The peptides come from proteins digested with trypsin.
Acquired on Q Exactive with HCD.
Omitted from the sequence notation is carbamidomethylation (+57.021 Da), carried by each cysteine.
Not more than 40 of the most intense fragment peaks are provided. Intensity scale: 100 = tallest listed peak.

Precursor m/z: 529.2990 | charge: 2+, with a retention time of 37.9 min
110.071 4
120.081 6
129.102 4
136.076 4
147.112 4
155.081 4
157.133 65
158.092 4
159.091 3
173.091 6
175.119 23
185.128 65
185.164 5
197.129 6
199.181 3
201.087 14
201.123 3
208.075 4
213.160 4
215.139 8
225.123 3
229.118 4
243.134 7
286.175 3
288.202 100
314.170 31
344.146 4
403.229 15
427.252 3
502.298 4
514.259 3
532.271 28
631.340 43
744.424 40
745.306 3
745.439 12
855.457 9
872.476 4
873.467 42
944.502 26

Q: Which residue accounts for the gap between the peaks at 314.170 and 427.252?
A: Taking the difference yields 113.082, in agreement with leucine or isoleucine (L/I), residue mass 113.084.

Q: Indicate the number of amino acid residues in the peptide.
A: It contains 9 residues.

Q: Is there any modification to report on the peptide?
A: Modifications to report: none.

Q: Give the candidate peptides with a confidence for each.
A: LAELVEDIR, probability 99%

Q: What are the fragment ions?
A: 288.202 y2; 157.133 a2; 185.128 b2; 631.340 y5; 873.467 y7; 744.424 y6; 314.170 b3; 532.271 y4; 944.502 y8; 175.119 y1; 403.229 y3; 201.087 int(AE); 855.457 y7-H2O; 215.139 int(EL-CO); 243.134 int(EL); 173.091 int(AE-CO); 185.164 int(LV-CO); 213.160 int(LV); 344.146 int(VED); 158.092 y1-NH3; 229.118 int(VE); 286.175 a3; 427.252 b4; 201.123 int(VE-CO); 225.123 int(EL-H2O); 514.259 y4-H2O

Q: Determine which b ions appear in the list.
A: b2, b3 and b4.

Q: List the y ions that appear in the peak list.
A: y1, y2, y3, y4, y5, y6, y7 and y8.

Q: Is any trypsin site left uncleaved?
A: Missed cleavages: none.

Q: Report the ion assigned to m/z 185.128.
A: Peak m/z 185.128 -> b2: the first 2 residues (LA), charge 1+.